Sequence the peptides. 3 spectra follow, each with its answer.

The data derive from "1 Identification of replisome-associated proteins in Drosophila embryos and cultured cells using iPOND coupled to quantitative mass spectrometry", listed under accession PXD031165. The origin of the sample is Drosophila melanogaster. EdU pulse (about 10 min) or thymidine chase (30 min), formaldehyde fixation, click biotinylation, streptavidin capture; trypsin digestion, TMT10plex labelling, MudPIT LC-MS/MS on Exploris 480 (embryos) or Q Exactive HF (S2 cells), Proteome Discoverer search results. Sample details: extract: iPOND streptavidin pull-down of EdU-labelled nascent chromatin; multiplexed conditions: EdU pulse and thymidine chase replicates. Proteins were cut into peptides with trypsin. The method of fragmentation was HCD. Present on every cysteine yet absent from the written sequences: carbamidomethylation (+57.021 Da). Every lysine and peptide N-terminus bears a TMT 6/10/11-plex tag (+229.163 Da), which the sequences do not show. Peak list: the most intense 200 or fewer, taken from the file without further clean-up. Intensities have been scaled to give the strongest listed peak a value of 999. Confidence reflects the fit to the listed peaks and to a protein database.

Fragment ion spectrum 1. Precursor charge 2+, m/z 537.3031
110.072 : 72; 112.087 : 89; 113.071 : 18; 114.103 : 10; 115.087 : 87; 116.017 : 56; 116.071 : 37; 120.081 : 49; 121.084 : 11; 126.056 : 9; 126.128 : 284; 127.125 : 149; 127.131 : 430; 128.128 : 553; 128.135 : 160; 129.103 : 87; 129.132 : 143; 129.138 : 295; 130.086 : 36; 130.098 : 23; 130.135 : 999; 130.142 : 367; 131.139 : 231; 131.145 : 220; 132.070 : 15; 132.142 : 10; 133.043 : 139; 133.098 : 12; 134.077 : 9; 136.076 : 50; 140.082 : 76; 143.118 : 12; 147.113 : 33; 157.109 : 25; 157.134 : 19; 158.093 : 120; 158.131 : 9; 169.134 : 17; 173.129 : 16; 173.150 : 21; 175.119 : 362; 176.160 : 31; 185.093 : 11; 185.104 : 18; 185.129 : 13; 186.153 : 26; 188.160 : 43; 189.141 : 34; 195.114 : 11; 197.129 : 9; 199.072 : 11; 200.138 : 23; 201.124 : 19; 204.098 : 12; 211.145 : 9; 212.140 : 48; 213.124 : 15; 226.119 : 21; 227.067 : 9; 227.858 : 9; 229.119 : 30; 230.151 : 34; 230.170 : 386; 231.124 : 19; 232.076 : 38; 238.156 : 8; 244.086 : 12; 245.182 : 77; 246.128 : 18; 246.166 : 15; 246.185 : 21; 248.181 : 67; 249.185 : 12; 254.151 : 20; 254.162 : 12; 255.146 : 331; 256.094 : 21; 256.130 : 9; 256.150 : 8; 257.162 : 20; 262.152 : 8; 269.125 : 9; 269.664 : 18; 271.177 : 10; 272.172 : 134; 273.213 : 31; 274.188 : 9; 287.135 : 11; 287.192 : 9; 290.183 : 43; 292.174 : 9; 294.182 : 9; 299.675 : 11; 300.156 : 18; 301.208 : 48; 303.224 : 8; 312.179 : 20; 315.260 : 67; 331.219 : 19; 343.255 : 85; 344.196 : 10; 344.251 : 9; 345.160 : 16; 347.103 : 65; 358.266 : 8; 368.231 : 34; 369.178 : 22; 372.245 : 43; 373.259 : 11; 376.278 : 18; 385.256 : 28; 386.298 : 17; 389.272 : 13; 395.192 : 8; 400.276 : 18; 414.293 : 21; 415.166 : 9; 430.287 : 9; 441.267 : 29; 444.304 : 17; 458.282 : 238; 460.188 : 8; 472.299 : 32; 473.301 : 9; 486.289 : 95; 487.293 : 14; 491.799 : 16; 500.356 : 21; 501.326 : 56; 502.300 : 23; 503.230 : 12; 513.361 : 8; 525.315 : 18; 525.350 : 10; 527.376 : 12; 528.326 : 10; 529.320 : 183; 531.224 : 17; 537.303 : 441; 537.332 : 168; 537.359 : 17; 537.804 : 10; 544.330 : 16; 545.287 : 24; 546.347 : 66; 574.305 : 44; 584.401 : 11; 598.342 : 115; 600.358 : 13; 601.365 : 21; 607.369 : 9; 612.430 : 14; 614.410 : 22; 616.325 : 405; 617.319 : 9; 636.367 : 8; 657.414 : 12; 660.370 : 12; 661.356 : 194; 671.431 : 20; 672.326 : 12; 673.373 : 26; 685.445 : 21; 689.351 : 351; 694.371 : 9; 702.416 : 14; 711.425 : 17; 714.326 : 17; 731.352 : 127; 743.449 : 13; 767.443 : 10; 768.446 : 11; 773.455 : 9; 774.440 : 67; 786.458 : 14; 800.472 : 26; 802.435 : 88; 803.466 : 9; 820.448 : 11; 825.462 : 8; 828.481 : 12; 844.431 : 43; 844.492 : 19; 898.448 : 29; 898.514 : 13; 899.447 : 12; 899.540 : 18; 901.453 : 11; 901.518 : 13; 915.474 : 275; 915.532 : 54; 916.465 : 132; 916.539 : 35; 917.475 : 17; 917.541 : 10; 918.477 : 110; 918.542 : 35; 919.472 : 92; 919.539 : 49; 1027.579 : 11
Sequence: IDACLPR 0.99
Peak identities:
  130.135 tag reporter
  128.128 tag reporter
  537.303 parent++
  127.131 tag reporter
  616.325 y5
  230.170 cleaved tag
  130.142 tag reporter
  175.119 y1
  689.351 b4
  255.146 y2-NH3
  129.138 tag reporter
  126.128 tag reporter
  458.282 b2
  131.139 tag reporter
  131.145 tag reporter
  661.356 a4
  529.320 b3
  128.135 tag reporter
  127.125 tag reporter
  129.132 tag reporter
  133.043 imm(C(cam))
  272.172 y2
  731.352 y6
  158.093 y1-NH3
  112.087 imm(R-NH3)
  802.435 b5
  343.255 b1
  774.440 a5
  315.260 a1
  347.103 int(DAC)
  501.326 a3
  232.076 int(AC)
  368.231 y3-NH3
  385.256 y3
  157.109 y1-H2O
  545.287 y4
  300.156 y5-NH3++
  714.326 y6-NH3
  345.160 int(ACL)
  254.162 y2-H2O
  132.142 tag reporter isotope
  537.804 parent++ isotope
  211.145 int(LP)
  430.287 a2
  460.188 int(DACL)
  256.150 y2-NH3 isotope

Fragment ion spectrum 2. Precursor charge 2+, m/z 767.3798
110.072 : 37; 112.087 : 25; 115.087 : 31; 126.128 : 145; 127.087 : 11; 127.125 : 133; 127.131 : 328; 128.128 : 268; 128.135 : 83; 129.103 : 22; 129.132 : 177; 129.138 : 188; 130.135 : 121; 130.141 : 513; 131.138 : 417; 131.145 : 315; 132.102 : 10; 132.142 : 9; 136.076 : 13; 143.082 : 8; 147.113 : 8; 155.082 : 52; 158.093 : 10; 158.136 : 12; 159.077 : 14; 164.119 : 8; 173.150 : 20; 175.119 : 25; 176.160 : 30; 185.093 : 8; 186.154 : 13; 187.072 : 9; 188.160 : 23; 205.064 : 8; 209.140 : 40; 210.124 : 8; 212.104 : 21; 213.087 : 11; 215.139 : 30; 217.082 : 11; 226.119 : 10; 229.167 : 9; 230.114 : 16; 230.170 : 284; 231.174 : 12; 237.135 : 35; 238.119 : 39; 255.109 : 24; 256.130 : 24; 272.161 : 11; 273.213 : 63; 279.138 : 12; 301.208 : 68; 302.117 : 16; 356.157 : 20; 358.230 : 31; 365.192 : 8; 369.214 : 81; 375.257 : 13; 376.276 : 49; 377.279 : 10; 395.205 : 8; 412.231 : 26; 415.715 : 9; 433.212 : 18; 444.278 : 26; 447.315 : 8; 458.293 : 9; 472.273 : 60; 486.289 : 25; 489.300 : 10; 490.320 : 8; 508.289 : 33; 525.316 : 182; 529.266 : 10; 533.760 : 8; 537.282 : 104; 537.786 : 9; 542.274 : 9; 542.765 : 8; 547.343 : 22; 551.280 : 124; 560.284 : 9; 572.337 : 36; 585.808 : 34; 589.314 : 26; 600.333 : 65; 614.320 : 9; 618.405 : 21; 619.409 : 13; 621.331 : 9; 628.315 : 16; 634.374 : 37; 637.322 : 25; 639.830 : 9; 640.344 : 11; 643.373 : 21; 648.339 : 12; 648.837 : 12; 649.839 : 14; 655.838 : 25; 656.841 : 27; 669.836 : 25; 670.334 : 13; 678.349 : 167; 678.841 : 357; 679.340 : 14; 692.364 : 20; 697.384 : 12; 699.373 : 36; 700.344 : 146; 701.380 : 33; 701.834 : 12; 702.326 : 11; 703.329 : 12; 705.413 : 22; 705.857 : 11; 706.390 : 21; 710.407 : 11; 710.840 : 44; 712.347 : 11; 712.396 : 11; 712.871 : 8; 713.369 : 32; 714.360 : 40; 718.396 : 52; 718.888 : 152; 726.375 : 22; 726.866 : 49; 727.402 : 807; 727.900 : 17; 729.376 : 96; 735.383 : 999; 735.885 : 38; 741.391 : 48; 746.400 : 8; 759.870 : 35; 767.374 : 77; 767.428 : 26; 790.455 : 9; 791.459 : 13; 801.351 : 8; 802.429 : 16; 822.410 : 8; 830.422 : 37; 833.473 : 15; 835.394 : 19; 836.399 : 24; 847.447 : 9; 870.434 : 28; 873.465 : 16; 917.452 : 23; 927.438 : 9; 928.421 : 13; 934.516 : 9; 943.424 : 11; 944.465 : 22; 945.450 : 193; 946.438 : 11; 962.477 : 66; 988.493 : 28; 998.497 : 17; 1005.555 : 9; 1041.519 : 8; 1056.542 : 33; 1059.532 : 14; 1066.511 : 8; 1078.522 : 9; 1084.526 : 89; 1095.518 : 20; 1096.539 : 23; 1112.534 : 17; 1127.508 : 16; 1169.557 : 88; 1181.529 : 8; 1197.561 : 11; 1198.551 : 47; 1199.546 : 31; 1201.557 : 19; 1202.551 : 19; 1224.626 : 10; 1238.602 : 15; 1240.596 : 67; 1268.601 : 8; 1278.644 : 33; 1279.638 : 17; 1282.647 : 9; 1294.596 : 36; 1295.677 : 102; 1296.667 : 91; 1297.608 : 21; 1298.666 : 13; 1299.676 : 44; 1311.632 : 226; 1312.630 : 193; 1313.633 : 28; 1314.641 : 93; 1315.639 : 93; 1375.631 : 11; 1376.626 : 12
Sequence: AGNQETDRPGM(+15.99)L 0.90
Peak identities:
  735.383 parent-CH4SO++
  130.141 tag reporter
  131.138 tag reporter
  127.131 tag reporter
  131.145 tag reporter
  230.170 cleaved tag
  128.128 tag reporter
  945.450 b7
  129.138 tag reporter
  525.316 y5-CH4SO
  129.132 tag reporter
  126.128 tag reporter
  127.125 tag reporter
  551.280 b8++
  130.135 tag reporter
  729.376 b5
  1084.526 b8-NH3
  1169.557 y11-CH4SO
  128.135 tag reporter
  369.214 y4-CH4SO
  301.208 b1
  600.333 b4
  273.213 a1
  472.273 b3
  741.391 y7-CH4SO
  735.885 parent-CH4SO++ isotope
  830.422 b6
  572.337 a4
  701.380 a5
  358.230 b2
  215.139 y2-CH4SO
  870.434 y8-CH4SO
  444.278 a3
  589.314 y5
  112.087 imm(R-NH3)
  917.452 a7
  433.212 y4
  998.497 y9-CH4SO
  1112.534 y10-CH4SO
  802.429 a6
  628.315 b10++
  1238.602 b10-NH3
  928.421 b7-NH3
  231.174 cleaved tag isotope
  279.138 y2
  701.834 b11++
  640.344 y6-CH4SO
  712.347 b5-NH3
  272.161 y3-CH4SO
  132.102 y1
  927.438 b7-H2O
  132.142 tag reporter isotope
  542.274 b8-H2O++
  542.765 b8-NH3++

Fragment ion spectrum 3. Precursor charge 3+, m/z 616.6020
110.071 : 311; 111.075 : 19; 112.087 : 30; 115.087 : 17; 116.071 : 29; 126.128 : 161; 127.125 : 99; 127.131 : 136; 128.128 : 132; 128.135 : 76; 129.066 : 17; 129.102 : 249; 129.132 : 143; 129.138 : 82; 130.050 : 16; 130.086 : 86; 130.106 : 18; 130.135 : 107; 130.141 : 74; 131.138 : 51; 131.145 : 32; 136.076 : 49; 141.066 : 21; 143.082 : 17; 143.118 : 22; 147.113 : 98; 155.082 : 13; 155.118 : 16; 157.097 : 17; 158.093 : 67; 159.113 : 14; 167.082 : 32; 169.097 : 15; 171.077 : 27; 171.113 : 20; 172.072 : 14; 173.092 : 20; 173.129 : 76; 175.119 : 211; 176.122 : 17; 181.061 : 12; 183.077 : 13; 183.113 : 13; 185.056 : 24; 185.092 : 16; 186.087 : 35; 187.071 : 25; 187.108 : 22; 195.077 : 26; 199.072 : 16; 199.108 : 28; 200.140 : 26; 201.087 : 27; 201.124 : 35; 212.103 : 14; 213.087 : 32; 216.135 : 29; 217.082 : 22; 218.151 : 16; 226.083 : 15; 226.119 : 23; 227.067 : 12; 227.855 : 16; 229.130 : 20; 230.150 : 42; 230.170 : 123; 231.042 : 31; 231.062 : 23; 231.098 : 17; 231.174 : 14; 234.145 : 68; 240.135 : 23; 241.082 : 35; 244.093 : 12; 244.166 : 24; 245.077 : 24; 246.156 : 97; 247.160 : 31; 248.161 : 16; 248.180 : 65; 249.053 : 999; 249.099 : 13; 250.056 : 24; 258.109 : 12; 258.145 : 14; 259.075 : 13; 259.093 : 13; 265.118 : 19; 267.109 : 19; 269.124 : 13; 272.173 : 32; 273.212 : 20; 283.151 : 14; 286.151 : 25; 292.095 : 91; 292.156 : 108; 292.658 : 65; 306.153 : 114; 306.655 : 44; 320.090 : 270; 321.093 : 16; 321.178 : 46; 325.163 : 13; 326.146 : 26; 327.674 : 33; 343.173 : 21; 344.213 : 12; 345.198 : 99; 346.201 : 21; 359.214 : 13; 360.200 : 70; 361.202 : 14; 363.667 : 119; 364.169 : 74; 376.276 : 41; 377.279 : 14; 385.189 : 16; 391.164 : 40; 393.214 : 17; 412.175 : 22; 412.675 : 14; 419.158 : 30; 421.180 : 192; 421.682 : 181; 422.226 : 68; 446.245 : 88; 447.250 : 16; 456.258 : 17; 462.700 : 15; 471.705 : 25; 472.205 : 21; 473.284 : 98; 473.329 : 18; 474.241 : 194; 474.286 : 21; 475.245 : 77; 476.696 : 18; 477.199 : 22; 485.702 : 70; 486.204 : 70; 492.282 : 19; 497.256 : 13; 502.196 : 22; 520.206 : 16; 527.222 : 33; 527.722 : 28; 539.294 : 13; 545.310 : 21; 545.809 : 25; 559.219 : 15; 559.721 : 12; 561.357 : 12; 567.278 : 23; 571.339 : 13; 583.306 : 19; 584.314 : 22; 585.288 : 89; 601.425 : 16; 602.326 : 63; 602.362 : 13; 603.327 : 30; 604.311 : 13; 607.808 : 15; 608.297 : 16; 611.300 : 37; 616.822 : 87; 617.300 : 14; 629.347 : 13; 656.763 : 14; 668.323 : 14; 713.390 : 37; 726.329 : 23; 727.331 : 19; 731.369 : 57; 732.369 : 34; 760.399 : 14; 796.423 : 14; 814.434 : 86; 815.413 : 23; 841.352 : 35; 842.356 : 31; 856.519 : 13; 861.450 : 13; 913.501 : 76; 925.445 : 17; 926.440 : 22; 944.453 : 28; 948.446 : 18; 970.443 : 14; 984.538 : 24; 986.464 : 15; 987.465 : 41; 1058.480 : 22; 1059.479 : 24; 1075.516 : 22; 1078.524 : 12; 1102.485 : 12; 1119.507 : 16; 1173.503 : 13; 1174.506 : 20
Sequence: DEHDDEM(+15.99)EELGQR 0.99
Peak identities:
  110.071 imm(H)
  175.119 y1
  474.241 b2
  421.180 b5++
  421.682 b5++ isotope
  126.128 tag reporter
  129.132 tag reporter
  127.131 tag reporter
  128.128 tag reporter
  230.170 cleaved tag
  363.667 b4++
  306.153 b3++
  130.135 tag reporter
  127.125 tag reporter
  345.198 b1
  473.284 y4
  446.245 a2
  129.138 tag reporter
  475.245 b2 isotope
  128.135 tag reporter
  364.169 b4++ isotope
  130.141 tag reporter
  486.204 b6++ isotope
  360.200 y3
  485.702 b6++
  158.093 y1-NH3
  602.326 y5
  731.369 y6
  131.138 tag reporter
  306.655 b3++ isotope
  611.300 b3
  841.352 b5
  732.369 y6 isotope
  131.145 tag reporter
  842.356 b5 isotope
  112.087 imm(R-NH3)
  603.327 y5 isotope
  286.151 y2-NH3
  1059.479 y9-CH4SO isotope
  726.329 b4
  412.175 b5-H2O++
  584.314 y5-H2O
  1058.480 y9-CH4SO
  346.201 b1 isotope
  343.173 y3-NH3
  474.286 y4 isotope
  583.306 a3
  111.075 imm(H) isotope
  727.331 b4 isotope
  476.696 b6-H2O++
  456.258 y4-NH3
  176.122 y1 isotope
  447.250 a2 isotope
  559.219 b7++
  361.202 y3 isotope
  412.675 b5-H2O++ isotope
  1173.503 y10-CH4SO
  559.721 b7++ isotope